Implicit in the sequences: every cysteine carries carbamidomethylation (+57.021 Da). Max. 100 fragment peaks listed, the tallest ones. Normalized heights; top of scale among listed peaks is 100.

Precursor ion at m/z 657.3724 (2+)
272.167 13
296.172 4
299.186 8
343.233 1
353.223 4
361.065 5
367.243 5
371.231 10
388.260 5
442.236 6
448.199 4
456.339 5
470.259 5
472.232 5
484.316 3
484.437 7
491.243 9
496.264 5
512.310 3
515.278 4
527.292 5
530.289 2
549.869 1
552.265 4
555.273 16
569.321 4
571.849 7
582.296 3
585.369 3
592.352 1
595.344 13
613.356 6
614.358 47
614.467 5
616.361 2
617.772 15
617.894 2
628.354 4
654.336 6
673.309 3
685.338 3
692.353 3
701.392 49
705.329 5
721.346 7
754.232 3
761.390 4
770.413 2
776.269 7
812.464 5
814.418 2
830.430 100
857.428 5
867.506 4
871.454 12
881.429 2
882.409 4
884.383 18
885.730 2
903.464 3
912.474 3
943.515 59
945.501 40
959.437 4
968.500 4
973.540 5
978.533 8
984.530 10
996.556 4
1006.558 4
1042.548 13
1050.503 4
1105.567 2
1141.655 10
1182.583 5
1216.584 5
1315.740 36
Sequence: TAVVLESPELQK (99%)
Modifications: none | Chemical formula: C58H100N14O20 | Error: +4.9 ppm | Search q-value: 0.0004 | Neutral mass: 1312.730 Da | Order taken from the database: T1-A2, P8-E9, L10-K12
Peaks accounted for: 830.430 is y_7; 943.515 is y_8; 701.392 is y_6; 614.358 is y_5; 595.344 is b_6-H2O; 371.231 is b_4; 1141.655 is y_10; 613.356 is b_6; 388.260 is y_3; 353.223 is b_4-H2O; 484.316 is b_5

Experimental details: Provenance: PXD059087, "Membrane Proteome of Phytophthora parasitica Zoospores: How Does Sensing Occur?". The origin of the sample is Phytophthora nicotianae. The study asks which membrane proteins of Phytophthora parasitica zoospores could mediate environmental sensing, and whether they are polarized between flagella and cell body. Flagella and cell bodies were separated by vortexing, enriched for membrane proteins, gel-fractionated into bands and analysed by label-free LC-MS/MS in four biological replicates per fraction. Sample details: material: zoospore flagella membrane fraction; time: zoospore stage; medium: V8 liquid medium, then 2% water agar for 7 days, zoospores released in water; extract: membrane-enriched (Mem-PER), SDS-PAGE gel band in-gel tryptic digest. Proteins were proteolysed with trypsin. Spectrometer: timsTOF Pro.